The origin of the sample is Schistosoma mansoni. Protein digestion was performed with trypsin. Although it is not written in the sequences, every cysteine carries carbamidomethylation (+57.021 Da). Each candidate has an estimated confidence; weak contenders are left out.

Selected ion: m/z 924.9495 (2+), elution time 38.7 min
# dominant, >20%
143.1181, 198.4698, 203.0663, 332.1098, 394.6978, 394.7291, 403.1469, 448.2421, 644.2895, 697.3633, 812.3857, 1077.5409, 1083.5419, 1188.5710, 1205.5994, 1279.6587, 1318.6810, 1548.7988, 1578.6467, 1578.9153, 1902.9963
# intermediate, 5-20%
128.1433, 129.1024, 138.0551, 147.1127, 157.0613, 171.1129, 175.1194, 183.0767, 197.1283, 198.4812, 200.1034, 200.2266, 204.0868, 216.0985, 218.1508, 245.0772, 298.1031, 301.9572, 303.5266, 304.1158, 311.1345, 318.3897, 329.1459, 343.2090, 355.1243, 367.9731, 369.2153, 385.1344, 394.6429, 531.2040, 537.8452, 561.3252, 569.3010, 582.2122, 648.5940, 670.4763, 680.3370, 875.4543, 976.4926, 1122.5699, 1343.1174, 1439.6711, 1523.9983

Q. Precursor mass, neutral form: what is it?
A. 1847.884 Da; that is (m/z − 1.00728) times 2.

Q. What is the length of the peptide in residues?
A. It has 17 residues.

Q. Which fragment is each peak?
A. y1 +K 147.1127; y2 +A 218.1508; y4 +TE 448.2421; y5 +L 561.3252; y8 +NEA 875.4543; y9 +T 976.4926; y10 +T 1077.5409; y11 +Q 1205.5994; y12 +L 1318.6810; b2 +SD 203.0663; b3 +E 332.1098; b4 +A 403.1469; b5 +Q 531.2040; b6 +L 644.2895; y1-H2O 129.1024; y11-NH3 1188.5710; b4-H2O 385.1344; a3 304.1158; int. AQ 200.1034; int. TN 216.0985; int. DE 245.0772; int. EAQ-H2O 311.1345; int. EAQ 329.1459

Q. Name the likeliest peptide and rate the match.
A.
1. SDEAQLQTTNEALTEAK (confidence 99%)
Probable second peptide in the scan: AVNDEGPGEPTRPTAPVTAVDQPEAPR [z=3] - b2 171.1129; y1 175.1194; y3 343.2090; y5 569.3010; y6 697.3633; y7 812.3857; y10 1083.5419; y12 1279.6587; y15 1548.7988; y18 1902.9963